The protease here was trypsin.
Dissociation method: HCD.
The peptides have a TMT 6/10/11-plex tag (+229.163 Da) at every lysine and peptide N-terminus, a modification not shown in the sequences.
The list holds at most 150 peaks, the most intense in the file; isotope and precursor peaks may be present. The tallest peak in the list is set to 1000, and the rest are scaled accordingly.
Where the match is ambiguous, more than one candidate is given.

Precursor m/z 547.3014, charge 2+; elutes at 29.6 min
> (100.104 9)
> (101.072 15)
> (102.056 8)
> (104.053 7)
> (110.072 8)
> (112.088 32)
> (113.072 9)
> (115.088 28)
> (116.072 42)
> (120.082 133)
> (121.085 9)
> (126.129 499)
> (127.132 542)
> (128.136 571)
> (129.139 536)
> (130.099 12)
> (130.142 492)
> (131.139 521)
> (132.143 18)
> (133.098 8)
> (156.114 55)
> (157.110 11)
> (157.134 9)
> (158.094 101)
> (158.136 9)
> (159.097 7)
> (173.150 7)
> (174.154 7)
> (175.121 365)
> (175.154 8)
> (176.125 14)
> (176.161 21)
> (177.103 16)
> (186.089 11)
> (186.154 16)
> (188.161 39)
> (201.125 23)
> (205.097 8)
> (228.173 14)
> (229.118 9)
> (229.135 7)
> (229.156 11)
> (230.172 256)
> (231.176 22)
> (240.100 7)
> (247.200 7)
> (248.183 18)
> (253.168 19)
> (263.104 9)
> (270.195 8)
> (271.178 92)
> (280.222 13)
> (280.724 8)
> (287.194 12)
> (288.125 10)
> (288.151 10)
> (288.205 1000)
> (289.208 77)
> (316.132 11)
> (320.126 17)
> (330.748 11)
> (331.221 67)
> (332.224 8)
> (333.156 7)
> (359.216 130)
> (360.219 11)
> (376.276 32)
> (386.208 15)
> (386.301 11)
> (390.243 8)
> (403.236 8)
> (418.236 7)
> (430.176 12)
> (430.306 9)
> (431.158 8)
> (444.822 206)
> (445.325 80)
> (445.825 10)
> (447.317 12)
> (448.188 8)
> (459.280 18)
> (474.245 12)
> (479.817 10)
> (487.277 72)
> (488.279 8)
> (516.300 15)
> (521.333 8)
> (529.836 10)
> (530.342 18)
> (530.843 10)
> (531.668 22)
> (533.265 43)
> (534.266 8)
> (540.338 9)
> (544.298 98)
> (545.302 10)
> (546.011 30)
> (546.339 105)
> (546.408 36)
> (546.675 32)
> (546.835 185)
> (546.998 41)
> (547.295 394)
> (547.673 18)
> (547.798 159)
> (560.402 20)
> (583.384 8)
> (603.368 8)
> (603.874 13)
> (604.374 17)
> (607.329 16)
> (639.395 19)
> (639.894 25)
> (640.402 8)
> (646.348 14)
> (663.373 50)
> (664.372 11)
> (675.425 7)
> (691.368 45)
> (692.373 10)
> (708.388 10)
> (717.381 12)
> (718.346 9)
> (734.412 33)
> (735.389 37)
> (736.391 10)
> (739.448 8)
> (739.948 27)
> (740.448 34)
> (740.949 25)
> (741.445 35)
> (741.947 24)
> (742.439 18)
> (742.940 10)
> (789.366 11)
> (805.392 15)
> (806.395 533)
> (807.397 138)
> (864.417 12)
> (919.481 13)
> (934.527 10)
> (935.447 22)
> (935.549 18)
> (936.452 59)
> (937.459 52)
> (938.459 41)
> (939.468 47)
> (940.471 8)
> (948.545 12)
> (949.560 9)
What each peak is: 101.07 (imm Q); 102.06 (imm E); 112.09 (imm R-NH3); 120.08 (imm F); 121.09 (imm F isotope); 126.13 (reporter); 127.13 (reporter); 128.14 (reporter); 129.14 (reporter); 130.14 (reporter); 131.14 (reporter); 132.14 (reporter isotope); 157.11 (y1-H2O); 158.09 (y1-NH3); 159.10 (y1-NH3 isotope); 175.12 (y1); 176.13 (y1 isotope); 177.10 (internal-GF-CO); 186.09 (internal-QG); 205.10 (internal-GF); 230.17 (whole tag); 231.18 (whole tag isotope); 263.10 (internal-FD); 270.20 (y2-H2O); 271.18 (y2-NH3); 288.21 (y2); 289.21 (y2 isotope); 320.13 (internal-GFD); 331.22 (a1); 332.22 (a1 isotope); 359.22 (b1); 360.22 (b1 isotope); 386.21 (y3-NH3); 403.24 (y3); 448.19 (internal-QGFD); 459.28 (a2); 487.28 (b2); 488.28 (b2 isotope); 516.30 (a3); 544.30 (b3); 545.30 (b3 isotope); 607.33 (y5); 663.37 (a4); 664.37 (a4 isotope); 691.37 (b4); 692.37 (b4 isotope); 717.38 (y6-H2O); 735.39 (y6); 736.39 (y6 isotope); 789.37 (b5-NH3); 806.40 (b5); 807.40 (b5 isotope); 919.48 (b6)
Candidate sequences:
1) EQGFDLR - 99%
Modifications: only the fixed ones; Chemical formula: C45[13C]4H77N12[15N]O15; Calculated mass: 1092.5767 Da; Precursor error: +10.6 ppm; Share of listed intensity explained: 71%; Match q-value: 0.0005; Order taken from the database: none